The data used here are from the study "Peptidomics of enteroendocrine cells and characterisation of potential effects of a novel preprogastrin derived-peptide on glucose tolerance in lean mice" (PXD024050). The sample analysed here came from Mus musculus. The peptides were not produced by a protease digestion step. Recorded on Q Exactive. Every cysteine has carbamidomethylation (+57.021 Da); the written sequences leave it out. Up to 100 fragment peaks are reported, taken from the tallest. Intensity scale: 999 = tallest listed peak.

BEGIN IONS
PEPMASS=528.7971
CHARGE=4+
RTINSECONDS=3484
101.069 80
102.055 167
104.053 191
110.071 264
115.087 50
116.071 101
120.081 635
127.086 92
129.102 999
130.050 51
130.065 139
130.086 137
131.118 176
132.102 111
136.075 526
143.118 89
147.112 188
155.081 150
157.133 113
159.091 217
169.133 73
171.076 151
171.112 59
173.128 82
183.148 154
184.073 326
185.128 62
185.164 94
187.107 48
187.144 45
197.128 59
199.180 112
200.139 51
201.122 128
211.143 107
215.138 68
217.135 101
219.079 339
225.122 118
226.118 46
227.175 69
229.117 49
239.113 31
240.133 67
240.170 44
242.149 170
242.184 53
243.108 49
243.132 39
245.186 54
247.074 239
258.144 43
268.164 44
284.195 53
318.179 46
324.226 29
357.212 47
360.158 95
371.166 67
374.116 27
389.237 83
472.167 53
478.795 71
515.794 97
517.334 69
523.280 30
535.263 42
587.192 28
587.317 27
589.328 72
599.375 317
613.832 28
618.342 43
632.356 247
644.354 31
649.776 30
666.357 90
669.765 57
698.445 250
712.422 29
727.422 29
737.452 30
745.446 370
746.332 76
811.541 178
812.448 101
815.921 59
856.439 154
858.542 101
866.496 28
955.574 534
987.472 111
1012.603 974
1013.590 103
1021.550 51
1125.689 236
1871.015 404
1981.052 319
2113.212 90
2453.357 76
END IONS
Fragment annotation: imm Q (101.069), imm E (102.055), imm M (104.053), y1-H2O (129.102), y1-NH3 (130.086), y1 (147.112), b2-NH3 (225.122), b2 (242.149), y2-H2O (258.144), IGP internal (268.164), PIL internal (324.226), LKD internal (357.212), DEE internal (374.116), y3 (389.237), y4 (517.334), y5 (632.356), y6-H2O (727.422), y6 (745.446), b7 (856.439), y7 (858.542), y8 (955.574), b8 (987.472), y9 (1012.603), y10 (1125.689), y16 (1871.015), y17-H2O (1981.052)
Best hit: LQLKDEEMIGPILDKLEK
Estimated confidence: very strong, 99%
Chemical formula: C94H162N22O30S | Calculated mass: 2111.1548 Da | Share of listed intensity explained: 43% | Bonds covered: 11 of 17 | Protein match: Obg-like ATPase 1 (Ola1, Q9CZ30) | Position in protein: 152-169 | Organism: Mus musculus | Stretches of unproven order: L1-Q2, L3-E7, L16-E17